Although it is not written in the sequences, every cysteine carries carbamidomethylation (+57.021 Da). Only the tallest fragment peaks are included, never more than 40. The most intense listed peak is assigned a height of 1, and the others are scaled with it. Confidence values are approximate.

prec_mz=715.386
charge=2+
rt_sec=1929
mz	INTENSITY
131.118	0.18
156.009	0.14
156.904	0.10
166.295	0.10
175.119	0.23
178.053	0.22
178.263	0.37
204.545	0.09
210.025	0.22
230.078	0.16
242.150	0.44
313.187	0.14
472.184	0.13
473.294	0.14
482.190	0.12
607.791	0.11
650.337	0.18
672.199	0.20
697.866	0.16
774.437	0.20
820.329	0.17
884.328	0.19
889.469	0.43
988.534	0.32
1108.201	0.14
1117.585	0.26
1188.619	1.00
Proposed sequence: LQAEVDEVVGSKR
Estimated probability: 0.99
PTMs: none
Elemental formula: C60H104N18O22
Calculated monoisotopic mass: 1428.7573 Da
Share of listed intensity explained: 52%
Cleavages seen: 6 of 12
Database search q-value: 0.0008
Precursor neutral mass: 1428.757 Da
Order not fixed by the main ion series: L1-Q2, E7-K12
Ions assigned:
* 175.119 = y(1)
* 242.150 = b(2)
* 313.187 = b(3)
* 650.337 = y(12)-17^2
* 774.437 = y(7)
* 889.469 = y(8)
* 988.534 = y(9)
* 1117.585 = y(10)
* 1188.619 = y(11)

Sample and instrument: Source species: Mus musculus. The sample: material: brain; time: adult; extract: 80S ribosome (monosome) proteins. Proteolysis: trypsin. Note that the data were acquired on Orbitrap Fusion Lumos with HCD fragmentation.